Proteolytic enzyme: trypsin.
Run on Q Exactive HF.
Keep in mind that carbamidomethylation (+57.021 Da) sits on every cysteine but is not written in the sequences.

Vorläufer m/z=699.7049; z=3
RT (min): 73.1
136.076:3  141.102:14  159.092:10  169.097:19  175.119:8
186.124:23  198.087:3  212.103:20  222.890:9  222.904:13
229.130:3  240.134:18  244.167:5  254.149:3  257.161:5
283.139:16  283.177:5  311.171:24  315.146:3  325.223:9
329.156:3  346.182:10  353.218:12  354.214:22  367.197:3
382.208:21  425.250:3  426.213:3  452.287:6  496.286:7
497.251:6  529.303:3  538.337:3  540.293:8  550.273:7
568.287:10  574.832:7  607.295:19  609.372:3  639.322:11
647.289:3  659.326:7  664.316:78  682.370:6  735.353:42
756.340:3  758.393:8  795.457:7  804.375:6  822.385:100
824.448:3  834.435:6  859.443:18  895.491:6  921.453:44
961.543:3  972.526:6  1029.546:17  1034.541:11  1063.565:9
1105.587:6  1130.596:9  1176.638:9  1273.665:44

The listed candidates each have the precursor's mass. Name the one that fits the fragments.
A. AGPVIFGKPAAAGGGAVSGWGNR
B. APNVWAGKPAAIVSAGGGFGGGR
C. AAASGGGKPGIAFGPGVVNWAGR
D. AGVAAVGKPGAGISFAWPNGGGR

Answer: B
Looking at matched b and y ions, we get 3 for A, 17 for B, 1 for C and 2 for D.

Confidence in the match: confident
Assignments: 822.385: y10, 664.316: y8, 1273.665: y15, 921.453: y11, 735.353: y9, 311.171: internal PNV, 186.124: internal GK, 354.214: a4, 382.208: b4, 212.103: internal PN, 607.295: y7, 169.097: b2, 240.134: internal PAA, 283.139: b3, 141.102: a2, 353.218: internal PAAI, 1034.541: y12, 639.322: b6, 568.287: b5, 346.182: y4, 159.092: immonium W, 1063.565: b11, 540.293: a5, 175.119: y1, 550.273: y6, 452.287: internal PAAIV, 804.375: y10-H2O, 497.251: internal PNVW, 283.177: internal GKP, 257.161: internal AGK, 329.156: y4-NH3, 824.448: b8, 315.146: internal WAG, 647.289: y8-NH3